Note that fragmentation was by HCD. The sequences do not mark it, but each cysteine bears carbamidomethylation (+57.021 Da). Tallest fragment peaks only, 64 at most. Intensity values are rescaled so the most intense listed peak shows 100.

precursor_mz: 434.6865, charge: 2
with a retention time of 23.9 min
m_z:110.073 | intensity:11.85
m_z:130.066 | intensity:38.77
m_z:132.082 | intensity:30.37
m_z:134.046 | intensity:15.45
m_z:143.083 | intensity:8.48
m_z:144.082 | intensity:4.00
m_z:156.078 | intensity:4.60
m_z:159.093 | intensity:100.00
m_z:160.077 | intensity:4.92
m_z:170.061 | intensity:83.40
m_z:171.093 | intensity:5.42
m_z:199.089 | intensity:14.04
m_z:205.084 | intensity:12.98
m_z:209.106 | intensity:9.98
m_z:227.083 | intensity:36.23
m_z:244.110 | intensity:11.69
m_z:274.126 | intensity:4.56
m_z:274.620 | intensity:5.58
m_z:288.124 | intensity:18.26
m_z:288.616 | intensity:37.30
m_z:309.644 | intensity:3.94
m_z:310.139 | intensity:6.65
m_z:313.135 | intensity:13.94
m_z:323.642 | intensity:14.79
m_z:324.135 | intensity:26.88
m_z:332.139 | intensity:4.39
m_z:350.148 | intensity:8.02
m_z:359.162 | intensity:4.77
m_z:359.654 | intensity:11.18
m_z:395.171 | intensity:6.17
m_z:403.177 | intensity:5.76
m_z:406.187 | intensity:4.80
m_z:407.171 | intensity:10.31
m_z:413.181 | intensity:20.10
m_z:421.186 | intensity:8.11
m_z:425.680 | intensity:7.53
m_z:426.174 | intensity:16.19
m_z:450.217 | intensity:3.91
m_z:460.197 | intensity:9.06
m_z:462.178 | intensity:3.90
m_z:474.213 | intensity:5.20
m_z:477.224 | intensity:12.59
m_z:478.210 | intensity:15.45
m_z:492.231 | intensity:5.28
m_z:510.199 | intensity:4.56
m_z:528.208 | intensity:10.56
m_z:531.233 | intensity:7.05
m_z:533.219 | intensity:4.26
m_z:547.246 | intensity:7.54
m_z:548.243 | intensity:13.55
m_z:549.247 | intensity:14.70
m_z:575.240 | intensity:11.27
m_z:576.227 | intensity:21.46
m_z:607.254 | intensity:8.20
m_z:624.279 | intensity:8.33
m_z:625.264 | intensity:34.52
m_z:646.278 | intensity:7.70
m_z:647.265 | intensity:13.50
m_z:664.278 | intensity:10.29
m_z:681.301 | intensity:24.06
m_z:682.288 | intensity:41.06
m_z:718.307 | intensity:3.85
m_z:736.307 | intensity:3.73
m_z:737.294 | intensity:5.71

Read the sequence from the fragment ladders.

Converting the precursor at m/z 434.6865 (2+) to neutral mass gives 867.358 Da.

Starting from water plus a proton (19.018), the y series reads from the C-terminus:
y1 134.046: +115.028 = D
y2 205.084: +71.038 = A
y4 413.181: +208.097 = a mass that would fit A + H
y5 528.208: +115.027 = possibly D
y6 625.264: +97.056 = P
y7 682.288: +57.024 = G
Whole peptide (MH+) minus the last y ion: 186.08 = W

Reading, N- to C-terminus: WGP(115.027 Da)(208.097 Da)AD (unresolved stretches are given as masses).

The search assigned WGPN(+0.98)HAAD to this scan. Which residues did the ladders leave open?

The gap of 115.027 is N(+0.98), calculated 115.027.
The gap of 208.097 is HA, calculated 208.096.
The whole peptide comes to 867.351 Da, against 867.358 measured.

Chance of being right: 0.99
Ions assigned: H immonium = 110.073; y1 = 134.046; internal AA = 143.083; W immonium = 159.093; y2 = 205.084; internal HA = 209.106; b2 = 244.110; b5-H2O^2 = 288.124; b5-NH3^2 = 288.616; y6^2 = 313.135; b6-H2O^2 = 323.642; b6-NH3^2 = 324.135; internal PN(+0.98)H = 350.148; b7-H2O^2 = 359.162; b7-NH3^2 = 359.654; y4-H2O = 395.171; internal GPN(+0.98)H = 407.171; y4 = 413.181; internal PN(+0.98)HA = 421.186; parent-H2O^2 = 425.680; parent-NH3^2 = 426.174; y5-H2O = 510.199; y5 = 528.208; b5-H2O = 575.240; b5-NH3 = 576.227; y6-H2O = 607.254; y6 = 625.264; b6-H2O = 646.278; b6-NH3 = 647.265; y7 = 682.288; b7-NH3 = 718.307